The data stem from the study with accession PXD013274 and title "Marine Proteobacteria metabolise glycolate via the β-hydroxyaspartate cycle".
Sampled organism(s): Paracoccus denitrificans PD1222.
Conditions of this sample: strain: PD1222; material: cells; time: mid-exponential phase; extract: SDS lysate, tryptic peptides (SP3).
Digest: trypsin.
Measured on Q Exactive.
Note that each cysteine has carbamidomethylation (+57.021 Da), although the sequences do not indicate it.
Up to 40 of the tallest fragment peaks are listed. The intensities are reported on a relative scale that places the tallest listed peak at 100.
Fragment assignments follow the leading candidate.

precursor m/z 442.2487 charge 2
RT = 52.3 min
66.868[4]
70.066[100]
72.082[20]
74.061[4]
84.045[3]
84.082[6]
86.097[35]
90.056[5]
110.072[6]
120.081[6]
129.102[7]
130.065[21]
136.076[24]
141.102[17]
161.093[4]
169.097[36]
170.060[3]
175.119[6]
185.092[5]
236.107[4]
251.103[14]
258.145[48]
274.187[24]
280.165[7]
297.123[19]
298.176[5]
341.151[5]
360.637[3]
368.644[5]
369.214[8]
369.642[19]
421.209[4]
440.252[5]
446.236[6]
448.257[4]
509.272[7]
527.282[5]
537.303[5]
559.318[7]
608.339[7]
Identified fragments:
| m/z | ion |
|---|---|
| 90.056 | y(1)+ +A |
| 161.093 | y(2)+ +A |
| 258.145 | y(3)+ +P |
| 185.092 | b(2)+ +PS |
| 298.176 | b(3)+ +L |
| 369.214 | b(4)+ +A |
| 440.252 | b(5)+ +A |
| 527.282 | b(6)+ +S |
| 280.165 | b(3)-H2O+ |
| 509.272 | b(6)-H2O+ |
| 608.339 | b(7)-H2O+ |
| 141.102 | int. PA-CO |
| 169.097 | int. PA |
| 70.066 | immonium P |
| 72.082 | immonium V |
| 86.097 | immonium L/I |
Hits:
#1 PSLAASVPAA | 99%
Modified residues: none
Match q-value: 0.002
Organism: Paracoccus denitrificans
Residues whose order the peaks leave open: P1-S2